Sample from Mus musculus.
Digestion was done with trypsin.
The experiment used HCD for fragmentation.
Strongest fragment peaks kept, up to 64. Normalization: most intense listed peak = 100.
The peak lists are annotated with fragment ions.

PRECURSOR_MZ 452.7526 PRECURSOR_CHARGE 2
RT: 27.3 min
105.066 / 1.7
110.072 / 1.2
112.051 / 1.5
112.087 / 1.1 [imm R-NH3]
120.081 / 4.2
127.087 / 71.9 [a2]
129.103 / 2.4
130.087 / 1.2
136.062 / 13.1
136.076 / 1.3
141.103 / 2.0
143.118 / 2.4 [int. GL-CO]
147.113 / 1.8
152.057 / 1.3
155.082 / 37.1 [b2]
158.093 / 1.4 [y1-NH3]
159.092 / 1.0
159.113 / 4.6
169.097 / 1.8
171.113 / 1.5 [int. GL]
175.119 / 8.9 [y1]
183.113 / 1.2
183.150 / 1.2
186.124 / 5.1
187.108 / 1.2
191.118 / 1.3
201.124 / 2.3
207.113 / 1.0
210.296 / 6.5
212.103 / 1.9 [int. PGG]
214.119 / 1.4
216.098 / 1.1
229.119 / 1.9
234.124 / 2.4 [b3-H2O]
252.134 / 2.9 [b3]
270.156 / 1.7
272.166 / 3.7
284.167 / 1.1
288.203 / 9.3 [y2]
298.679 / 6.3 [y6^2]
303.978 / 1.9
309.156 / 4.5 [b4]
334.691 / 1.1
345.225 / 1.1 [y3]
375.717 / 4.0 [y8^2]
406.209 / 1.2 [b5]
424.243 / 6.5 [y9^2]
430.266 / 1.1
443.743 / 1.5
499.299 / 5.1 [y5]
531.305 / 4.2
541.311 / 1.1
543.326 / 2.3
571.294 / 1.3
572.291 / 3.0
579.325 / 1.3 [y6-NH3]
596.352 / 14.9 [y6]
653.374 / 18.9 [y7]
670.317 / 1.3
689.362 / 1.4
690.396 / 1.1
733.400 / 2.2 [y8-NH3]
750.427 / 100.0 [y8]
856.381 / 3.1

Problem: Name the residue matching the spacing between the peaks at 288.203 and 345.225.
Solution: The step is 57.022; glycine (G) has residue mass 57.021 and matches it.

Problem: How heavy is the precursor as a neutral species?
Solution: Computed: 903.491 Da. Method: (m/z − 1.00728) × 2.

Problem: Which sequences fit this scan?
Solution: GPPGPPGGLR 0.99

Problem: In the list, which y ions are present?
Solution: y1, y2, y3, y5, y6, y7, y8 and y9.

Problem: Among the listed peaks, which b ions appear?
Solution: b2, b3, b4 and b5.